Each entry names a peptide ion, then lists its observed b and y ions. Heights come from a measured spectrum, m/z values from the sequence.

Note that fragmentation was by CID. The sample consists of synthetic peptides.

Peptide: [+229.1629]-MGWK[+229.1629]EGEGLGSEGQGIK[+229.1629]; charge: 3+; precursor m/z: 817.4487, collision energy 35
(361.2107 5) b1;
(376.2757 28) y1;
(418.2321 3) b2;
(474.2716 4) y7²⁺;
(481.2883 5) b4²⁺;
(489.3598 7) y2;
(502.7823 2) y8²⁺;
(546.3813 33) y3;
(559.3243 1) y9²⁺;
(574.3204 7) b6²⁺;
(587.8351 4) y10²⁺;
(604.3115 4) b3;
(638.8417 31) b7²⁺;
(652.3564 1) y11²⁺;
(667.3524 24) b8²⁺;
(674.4398 7) y4;
(723.8944 19) b9²⁺;
(731.4613 34) y5;
(745.3884 2) y13²⁺;
(752.4052 23) b10²⁺;
(795.9211 37) b11²⁺;
(860.5039 44) y6;
(888.9532 36) b13²⁺;
(924.0174 15) y14²⁺;
(947.5359 11) y7;
(952.9825 30) b14²⁺;
(961.5693 4) b4;
(981.4932 30) b15²⁺;
(1004.5574 21) y8;
(1017.0570 5) y15²⁺;
(1038.0353 23) b16²⁺;
(1045.5677 22) y16²⁺;
(1090.6119 3) b5;
(1117.6415 3) y9;
(1147.6334 100) b6;
(1174.6630 15) y10;
(1276.6760 5) b7;
(1303.7056 1) y11;
(1333.6975 1) b8;
(1360.7269 7) y12;
(1446.7815 3) b9;
(1489.7695 3) y13;
(1503.8030 1) b10;
(1719.8777 1) b12

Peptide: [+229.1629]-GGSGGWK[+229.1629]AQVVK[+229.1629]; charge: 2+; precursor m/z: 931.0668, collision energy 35
(287.1917 2) b1;
(344.2131 2) b2;
(376.2757 92) y1;
(431.2452 7) b3;
(475.3441 53) y2;
(488.2666 4) b4;
(544.8163 11) b7²⁺;
(545.2881 12) b5;
(565.8867 3) y6²⁺;
(574.4125 24) y3;
(580.3348 7) b8²⁺;
(644.3641 58) b9²⁺;
(658.9264 4) y7²⁺;
(687.4371 20) y8²⁺;
(693.8983 100) b10²⁺;
(702.4711 30) y4;
(715.9478 24) y9²⁺;
(731.3674 19) b6;
(743.4326 85) b11²⁺;
(759.4639 33) y10²⁺;
(773.5082 67) y5;
(787.9746 34) y11²⁺;
(1088.6252 64) b7;
(1130.7661 21) y6;
(1159.6624 33) b8;
(1287.7209 49) b9;
(1316.8455 12) y7;
(1373.8669 13) y8;
(1386.7894 72) b10;
(1430.8884 9) y9;
(1485.8578 97) b11;
(1517.9204 8) y10;
(1574.9419 61) y11

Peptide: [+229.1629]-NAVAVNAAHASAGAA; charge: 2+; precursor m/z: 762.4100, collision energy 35
(415.2502 2) b2;
(447.2198 1) y6;
(514.3187 4) b3;
(539.3038 13) b9²⁺;
(574.8223 2) b10²⁺;
(584.2787 8) y7;
(585.3558 5) b4;
(618.3383 17) b11²⁺;
(653.8569 1) b12²⁺;
(655.3158 3) y8;
(682.3676 98) b13²⁺;
(684.4242 9) b5;
(717.8862 100) b14²⁺;
(726.3529 6) y9;
(798.4671 3) b6;
(840.3959 3) y10;
(869.5042 7) b7;
(939.4643 3) y11;
(940.5413 21) b8;
(1010.5014 2) y12;
(1077.6002 7) b9;
(1180.6069 1) y14

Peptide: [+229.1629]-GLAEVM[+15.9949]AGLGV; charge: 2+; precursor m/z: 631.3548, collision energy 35
(288.1918 9) y3;
(345.2133 9) y4;
(400.2757 9) b2;
(416.2504 23) y5;
(471.3128 14) b3;
(563.2858 27) y6;
(600.3555 32) b4;
(662.3542 9) y7;
(699.4238 18) b5;
(791.3968 9) y8;
(846.4592 27) b6;
(917.4964 27) b7;
(974.5178 100) b8;
(975.5179 32) y10;
(1087.6019 9) b9